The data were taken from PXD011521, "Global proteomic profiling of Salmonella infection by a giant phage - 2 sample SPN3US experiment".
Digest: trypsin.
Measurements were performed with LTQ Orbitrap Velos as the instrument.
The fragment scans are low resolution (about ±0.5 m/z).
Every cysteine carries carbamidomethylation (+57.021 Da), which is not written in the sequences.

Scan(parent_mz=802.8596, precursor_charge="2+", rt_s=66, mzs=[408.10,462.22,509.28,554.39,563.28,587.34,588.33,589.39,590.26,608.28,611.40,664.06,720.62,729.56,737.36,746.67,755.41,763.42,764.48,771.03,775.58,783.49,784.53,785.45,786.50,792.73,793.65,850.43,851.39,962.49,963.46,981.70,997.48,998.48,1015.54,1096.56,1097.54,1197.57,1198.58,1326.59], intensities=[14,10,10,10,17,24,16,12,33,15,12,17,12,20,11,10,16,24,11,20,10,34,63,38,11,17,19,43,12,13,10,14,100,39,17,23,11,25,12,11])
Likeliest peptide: M(+15.99)METVFSSLTDAEK (medium) / MM(+15.99)ETVFSSLTDAEK (very low)
Same sequence; the site is what is uncertain.
Marked peaks, taking the likeliest candidate: y4 462.22, y5 563.28, y7 763.42, y8 850.43, y9 997.48, y10 1096.56, y11 1197.57, y12 1326.59, y12^2 664.06, y13^2 729.56, b3 408.10, b4 509.28, b5 608.28, b6 755.41, b5-H2O 590.26, b6-H2O 737.36, y7 M+1 764.48, y8 M+1 851.39, y9 M+1 998.48, y10 M+1 1097.54, y11 M+1 1198.58